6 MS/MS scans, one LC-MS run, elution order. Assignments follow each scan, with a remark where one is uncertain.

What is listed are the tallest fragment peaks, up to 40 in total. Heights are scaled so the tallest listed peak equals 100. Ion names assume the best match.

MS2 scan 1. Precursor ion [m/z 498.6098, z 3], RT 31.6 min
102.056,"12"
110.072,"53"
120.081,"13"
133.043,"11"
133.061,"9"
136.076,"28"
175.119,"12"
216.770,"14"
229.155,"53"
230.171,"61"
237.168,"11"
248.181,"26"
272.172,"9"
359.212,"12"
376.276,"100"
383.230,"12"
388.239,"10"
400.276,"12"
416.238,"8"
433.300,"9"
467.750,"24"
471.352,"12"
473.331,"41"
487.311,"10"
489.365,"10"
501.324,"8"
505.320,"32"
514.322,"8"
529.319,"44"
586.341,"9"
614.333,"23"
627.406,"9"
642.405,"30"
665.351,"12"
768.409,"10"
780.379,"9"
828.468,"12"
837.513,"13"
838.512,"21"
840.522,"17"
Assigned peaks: 376.276: y1 +K[TMT6plex], 505.320: y2 +E, 665.351: y3 +C[Carbamidomethyl], 780.379: y4 +D, 359.212: b1 +[TMT6plex]-E, 416.238: b2 +G, 529.319: b3 +I, 642.405: b4 +L, 828.468: b6 +AD, 487.311: y2-H2O, 388.239: a2, 501.324: a3, 102.056: Imm-E, 133.043: Imm-C(cam), 230.171: whole tag
Best hit: [TMT6plex]-EGILADC[Carbamidomethyl]EK[TMT6plex] via the M+1 peak
Est. probability: 99%
Close rivals: none in contention
Precursor neutral mass: 1492.808 Da (M+1 peak); Residues whose order the peaks leave open: none

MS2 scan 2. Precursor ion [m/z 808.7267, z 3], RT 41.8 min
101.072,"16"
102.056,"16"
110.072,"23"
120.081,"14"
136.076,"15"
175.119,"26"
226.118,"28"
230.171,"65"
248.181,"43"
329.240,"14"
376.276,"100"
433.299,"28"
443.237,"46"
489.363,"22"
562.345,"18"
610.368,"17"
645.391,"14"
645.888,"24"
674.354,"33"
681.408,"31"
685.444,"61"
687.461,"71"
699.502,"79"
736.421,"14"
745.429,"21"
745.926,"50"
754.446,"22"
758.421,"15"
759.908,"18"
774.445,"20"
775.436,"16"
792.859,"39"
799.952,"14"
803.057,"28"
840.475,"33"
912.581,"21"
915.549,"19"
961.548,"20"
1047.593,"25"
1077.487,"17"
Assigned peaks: 175.119: y1 +R, 443.237: y4 +PGN, 840.475: y8, 674.354: y13++, 329.240: b1 +[TMT6plex]-V, 803.057: prec-NH3+++, 101.072: Imm-Q, 102.056: Imm-E, 230.171: whole tag
Best hit: [TMT6plex]-VTENC[Carbamidomethyl]EDSIGLDGQLVPGNR, carrying a sodium ion in place of a proton (+21.982 Da) at an undetermined site
Est. probability: 40%
Close rivals: none in contention
Precursor neutral mass: 2423.158 Da

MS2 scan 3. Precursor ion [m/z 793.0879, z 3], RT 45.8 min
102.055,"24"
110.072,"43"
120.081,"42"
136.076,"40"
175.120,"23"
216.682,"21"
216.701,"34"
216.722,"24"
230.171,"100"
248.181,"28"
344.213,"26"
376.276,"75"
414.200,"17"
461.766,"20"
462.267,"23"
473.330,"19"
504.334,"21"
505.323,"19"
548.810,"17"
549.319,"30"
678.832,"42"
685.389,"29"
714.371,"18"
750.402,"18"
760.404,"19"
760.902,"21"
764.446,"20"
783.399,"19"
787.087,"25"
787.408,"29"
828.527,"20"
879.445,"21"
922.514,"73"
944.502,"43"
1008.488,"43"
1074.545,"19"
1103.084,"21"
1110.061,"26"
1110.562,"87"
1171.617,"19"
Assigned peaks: none
Best hit: unidentified
Precursor neutral mass: 2376.242 Da

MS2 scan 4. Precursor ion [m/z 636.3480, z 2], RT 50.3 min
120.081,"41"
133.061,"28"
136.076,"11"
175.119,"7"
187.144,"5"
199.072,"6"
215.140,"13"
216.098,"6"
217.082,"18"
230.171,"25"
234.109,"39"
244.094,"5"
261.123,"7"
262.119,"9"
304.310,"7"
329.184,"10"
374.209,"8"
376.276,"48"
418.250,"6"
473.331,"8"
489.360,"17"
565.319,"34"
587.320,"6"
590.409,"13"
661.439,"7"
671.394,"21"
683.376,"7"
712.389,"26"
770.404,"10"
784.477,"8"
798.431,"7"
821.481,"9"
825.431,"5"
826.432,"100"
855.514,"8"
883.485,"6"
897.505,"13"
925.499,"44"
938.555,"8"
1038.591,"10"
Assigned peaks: 133.061: y1 +N, 234.109: y2 +T, 418.250: b2 +[TMT6plex]-ST, 565.319: b3 +F, 712.389: b4 +F, 826.432: b5 +N, 925.499: b6 +V, 1038.591: b7 +L, 216.098: y2-H2O, 217.082: y2-NH3, 329.184: y3-H2O, 798.431: a5, 897.505: a6, 187.144: int LT-CO, 215.140: int LT, 262.119: int FN, 120.081: Imm-F, 230.171: whole tag
Best hit: [TMT6plex]-STFFNVLTN
Est. probability: 99%
Close rivals: none in contention
Precursor neutral mass: 1270.681 Da; Residues whose order the peaks leave open: S1-T2

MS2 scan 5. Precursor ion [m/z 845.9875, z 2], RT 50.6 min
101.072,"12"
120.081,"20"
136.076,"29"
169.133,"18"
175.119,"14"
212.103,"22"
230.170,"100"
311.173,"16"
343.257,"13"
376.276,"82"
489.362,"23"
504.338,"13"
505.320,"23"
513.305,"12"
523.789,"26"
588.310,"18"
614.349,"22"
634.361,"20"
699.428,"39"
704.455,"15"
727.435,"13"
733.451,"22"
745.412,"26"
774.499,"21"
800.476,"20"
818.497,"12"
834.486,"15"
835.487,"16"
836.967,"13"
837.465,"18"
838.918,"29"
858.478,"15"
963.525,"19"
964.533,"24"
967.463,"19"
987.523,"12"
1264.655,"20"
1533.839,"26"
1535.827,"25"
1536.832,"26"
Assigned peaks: 376.276: y1 +K[TMT6plex], 504.338: y2 +Q, 704.455: y4 +SL, 964.533: y6 +ME, 513.305: b2 +[TMT6plex]-PW, 614.349: b3 +T, 727.435: b4 +I, 858.478: b5 +M, 987.523: b6 +E, 837.465: prec-NH3++, 101.072: Imm-Q, 230.170: whole tag
Best hit: [TMT6plex]-PWTIMESLQK[TMT6plex]
Est. probability: 99%
Close rivals: none in contention
Precursor neutral mass: 1689.960 Da; Residues whose order the peaks leave open: P1-W2, S7-L8

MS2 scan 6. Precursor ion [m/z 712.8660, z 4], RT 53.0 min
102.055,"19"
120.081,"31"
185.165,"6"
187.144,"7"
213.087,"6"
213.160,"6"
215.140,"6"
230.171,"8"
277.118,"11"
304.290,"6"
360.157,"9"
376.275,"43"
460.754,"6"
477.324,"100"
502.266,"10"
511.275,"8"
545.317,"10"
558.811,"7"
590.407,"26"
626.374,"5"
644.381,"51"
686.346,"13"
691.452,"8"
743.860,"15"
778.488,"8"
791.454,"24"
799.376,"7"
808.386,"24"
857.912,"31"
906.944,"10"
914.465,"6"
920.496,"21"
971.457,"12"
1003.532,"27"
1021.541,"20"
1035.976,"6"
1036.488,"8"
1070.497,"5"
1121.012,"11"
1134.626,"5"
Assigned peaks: 376.275: y1 +K[TMT6plex], 477.324: y2 +T, 590.407: y3 +L, 691.452: y4 +T, 778.488: y5 +S, 743.860: y11++, 808.386: y12++ +E, 857.912: y13++ +V, 914.465: y14++ +L, 545.317: b3 +[TMT6plex]-VES, 644.381: b4 +V, 791.454: b5 +F, 920.496: b6 +E, 1021.541: b7 +T, 1134.626: b8 +L, 799.376: y12-H2O++, 626.374: b4-H2O, 1003.532: b7-H2O, 185.165: int LV-CO, 187.144: int TL-CO, 213.160: int LV, 215.140: int TL, 277.118: int FE, 102.055: Imm-E, 120.081: Imm-F, 230.171: whole tag
Best hit: [TMT6plex]-VESVFETLVEDSPEEESTLTK[TMT6plex] + a sodium ion in place of a proton (+21.982 Da) (site open)
Est. probability: 90%
Close rivals: none in contention
Precursor neutral mass: 2847.435 Da

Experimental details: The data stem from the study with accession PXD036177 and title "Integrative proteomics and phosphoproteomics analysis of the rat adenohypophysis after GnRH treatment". Taxon: Rattus norvegicus. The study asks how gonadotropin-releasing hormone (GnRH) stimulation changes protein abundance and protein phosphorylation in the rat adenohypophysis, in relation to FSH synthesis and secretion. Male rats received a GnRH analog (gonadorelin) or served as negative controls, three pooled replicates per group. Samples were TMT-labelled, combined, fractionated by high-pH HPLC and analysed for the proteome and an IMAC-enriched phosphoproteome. Conditions of this sample: material: adenohypophysis; multiplexed conditions: negative control and GnRH (gonadorelin) treated. For digestion, trypsin was used. The fragmentation method was HCD, and the measurements were made on Q Exactive HF.